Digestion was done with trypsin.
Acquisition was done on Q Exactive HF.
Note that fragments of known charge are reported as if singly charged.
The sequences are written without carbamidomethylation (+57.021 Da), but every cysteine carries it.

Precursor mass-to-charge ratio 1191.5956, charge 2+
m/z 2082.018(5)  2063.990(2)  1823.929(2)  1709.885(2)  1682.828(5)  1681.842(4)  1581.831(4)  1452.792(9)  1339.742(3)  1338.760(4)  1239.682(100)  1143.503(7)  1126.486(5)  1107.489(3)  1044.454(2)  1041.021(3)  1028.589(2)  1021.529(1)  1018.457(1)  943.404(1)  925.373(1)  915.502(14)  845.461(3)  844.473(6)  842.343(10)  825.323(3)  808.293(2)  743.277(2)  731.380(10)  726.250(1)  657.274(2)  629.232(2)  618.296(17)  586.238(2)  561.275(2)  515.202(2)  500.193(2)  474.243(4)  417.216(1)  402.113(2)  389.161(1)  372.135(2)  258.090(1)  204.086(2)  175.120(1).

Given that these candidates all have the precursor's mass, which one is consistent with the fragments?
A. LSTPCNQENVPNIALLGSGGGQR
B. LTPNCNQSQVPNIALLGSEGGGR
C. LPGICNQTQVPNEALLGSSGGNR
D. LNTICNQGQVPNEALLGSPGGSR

A (LSTPCNQENVPNIALLGSGGGQR). The b and y ion matches total 18 for A, 3 for B, 1 for C and 2 for D.

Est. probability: 99%
Peak identities: y1 +R at 175.120 | y4 +GGQ at 417.216 | y5 +G at 474.243 | y6 +S at 561.275 | y7 +G at 618.296 | y8 +L at 731.380 | y9 +L at 844.473 | y10 +A at 915.502 | y11 +I at 1028.589 | y13 +PN at 1239.682 | y14 +V at 1338.760 | y15 +N at 1452.792 | y16 +E at 1581.831 | y17 +Q at 1709.885 | y18 +N at 1823.929 | y20++ +PC at 1041.021 | b9 at 1044.454 | b10 +V at 1143.503 | y20-NH3 at 2063.990 | b10-NH3 at 1126.486 | internal PC at 258.090 | internal PCN at 372.135 | internal PCNQ at 500.193 | internal PCNQE at 629.232 | internal PCNQEN at 743.277